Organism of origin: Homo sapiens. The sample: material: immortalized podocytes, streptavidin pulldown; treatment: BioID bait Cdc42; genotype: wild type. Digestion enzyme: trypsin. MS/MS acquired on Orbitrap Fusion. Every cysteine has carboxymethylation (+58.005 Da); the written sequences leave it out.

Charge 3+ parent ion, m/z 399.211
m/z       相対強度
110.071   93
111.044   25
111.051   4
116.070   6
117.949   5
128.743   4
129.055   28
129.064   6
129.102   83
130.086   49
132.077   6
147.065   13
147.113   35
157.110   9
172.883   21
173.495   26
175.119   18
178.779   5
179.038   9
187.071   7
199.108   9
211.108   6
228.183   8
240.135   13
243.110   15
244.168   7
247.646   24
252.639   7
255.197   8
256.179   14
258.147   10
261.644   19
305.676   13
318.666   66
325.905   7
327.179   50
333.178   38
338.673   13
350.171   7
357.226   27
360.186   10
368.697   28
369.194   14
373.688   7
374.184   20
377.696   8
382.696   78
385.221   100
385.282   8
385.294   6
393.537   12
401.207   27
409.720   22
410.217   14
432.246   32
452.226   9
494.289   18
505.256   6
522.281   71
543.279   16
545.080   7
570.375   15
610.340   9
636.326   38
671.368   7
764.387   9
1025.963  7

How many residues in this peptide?
It has 10 residues.

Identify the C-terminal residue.
That is lysine (K).

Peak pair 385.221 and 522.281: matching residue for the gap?
The difference is 137.060, which corresponds to histidine (H), residue mass 137.059.

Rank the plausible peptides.
RVEHNQVGEK (99%)

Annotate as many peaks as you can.
147.113 y1; 333.178 y3; 432.246 y4; 256.179 b2; 385.221 b3; 522.281 b4; 261.644 b4(2+); 636.326 b5; 318.666 b5(2+); 764.387 b6; 382.696 b6(2+); 129.102 y1-H2O; 130.086 y1-NH3; 258.147 y2-H2O; 543.279 y5-NH3; 505.256 b4-NH3; 252.639 b4-H2O(2+); 373.688 b6-H2O(2+); 374.184 b6-NH3(2+); 452.226 b8-NH3(2+); 228.183 a2; 357.226 a3; 494.289 a4; 393.537 precursor-NH3(3+); 187.071 internal GE; 243.110 internal NQ; 110.071 imm(H)

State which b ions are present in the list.
b2, b3, b4, b5 and b6.